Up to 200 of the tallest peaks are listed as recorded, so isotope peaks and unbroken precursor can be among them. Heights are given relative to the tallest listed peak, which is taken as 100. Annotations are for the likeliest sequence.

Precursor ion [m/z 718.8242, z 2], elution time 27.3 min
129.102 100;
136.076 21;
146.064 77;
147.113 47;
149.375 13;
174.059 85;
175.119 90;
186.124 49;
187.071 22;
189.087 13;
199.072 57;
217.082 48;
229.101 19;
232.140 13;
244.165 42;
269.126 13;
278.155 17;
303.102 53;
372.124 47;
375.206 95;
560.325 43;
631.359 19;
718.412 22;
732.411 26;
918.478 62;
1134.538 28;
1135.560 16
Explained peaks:
m/z 147.11: y1
m/z 278.16: y2
m/z 375.21: y3
m/z 560.33: y5
m/z 631.36: y6
m/z 732.41: y7
m/z 918.48: y9
m/z 1134.54: y11
m/z 174.06: b1
m/z 303.10: b2
m/z 129.10: y1-H2O
m/z 372.12: b3-H2O
m/z 146.06: a1
m/z 186.12: internal GK
m/z 187.07: internal EG
m/z 189.09: internal ES-CO
m/z 199.07: internal ES-H2O
m/z 217.08: internal ES
m/z 229.10: internal PM
ID: (ac)-MESEGETAGKPMK (high)
PTMs: acetylation on the N-terminus | Chemical formula: C58H97N15O23S2 | Calculated monoisotopic mass: 1435.6323 Da | Mass error: +1.1 ppm | Matched intensity: 80% | Backbone bonds with an ion: 9 of 12 | Observed mass: 1435.634 Da | Order not shown by the fragments: S3-E4, G5-E6, G9-K10

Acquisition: Sampled organism(s): Arabidopsis thaliana. The sample: material: seedlings; time: 10 days growth; medium: liquid half-strength Murashige and Skoog with 1% sucrose; extract: microsomal fraction, anti-GFP immunoprecipitation. Digested with trypsin. Mass spectrometer: Q Exactive HF. Fragmentation method: HCD.